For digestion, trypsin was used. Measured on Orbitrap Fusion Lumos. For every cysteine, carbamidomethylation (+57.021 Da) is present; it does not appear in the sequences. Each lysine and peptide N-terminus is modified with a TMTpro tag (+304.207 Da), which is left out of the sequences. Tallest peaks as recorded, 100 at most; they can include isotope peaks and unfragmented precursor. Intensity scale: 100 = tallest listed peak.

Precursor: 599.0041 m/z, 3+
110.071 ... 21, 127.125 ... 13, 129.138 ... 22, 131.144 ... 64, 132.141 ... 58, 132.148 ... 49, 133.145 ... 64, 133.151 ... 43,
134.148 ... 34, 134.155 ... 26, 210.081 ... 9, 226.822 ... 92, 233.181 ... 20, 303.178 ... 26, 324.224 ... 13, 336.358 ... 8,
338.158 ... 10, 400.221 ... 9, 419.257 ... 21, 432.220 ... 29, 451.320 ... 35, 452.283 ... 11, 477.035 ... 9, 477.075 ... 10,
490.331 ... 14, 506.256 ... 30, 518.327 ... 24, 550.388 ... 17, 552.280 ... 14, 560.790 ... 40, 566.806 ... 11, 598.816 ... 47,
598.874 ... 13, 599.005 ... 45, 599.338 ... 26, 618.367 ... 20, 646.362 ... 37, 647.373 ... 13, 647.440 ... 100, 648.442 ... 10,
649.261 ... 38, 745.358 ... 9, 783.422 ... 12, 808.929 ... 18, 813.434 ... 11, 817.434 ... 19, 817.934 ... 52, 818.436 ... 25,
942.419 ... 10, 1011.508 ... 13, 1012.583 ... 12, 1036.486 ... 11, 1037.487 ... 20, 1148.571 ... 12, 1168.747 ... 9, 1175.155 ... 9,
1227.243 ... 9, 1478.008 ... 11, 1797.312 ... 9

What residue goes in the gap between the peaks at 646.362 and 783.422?
Peak-to-peak difference 137.060; matches histidine (H), residue mass 137.059.

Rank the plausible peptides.
1. FGHHGGNHPVK, 99%

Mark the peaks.
ion	m/z
H immonium	110.07
reporter ion	127.13
reporter ion	129.14
reporter ion	131.14
reporter ion	132.14
reporter ion	132.15
reporter ion	133.15
reporter ion	133.15
reporter ion	134.15
reporter ion	134.16
y3++	324.22
y1	451.32
b1	452.28
b7++	506.26
y2	550.39
precursor+++	599.01
precursor+++ iso1	599.34
a3	618.37
b3	646.36
y3	647.44
y3 iso1	648.44
b4	783.42
b7	1011.51
y7	1012.58
b8	1148.57

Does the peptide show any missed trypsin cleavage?
The peptide contains none.

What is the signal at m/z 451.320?
The ion y1 gives the peak at m/z 451.320; it corresponds to the last residue (K), charge 1+.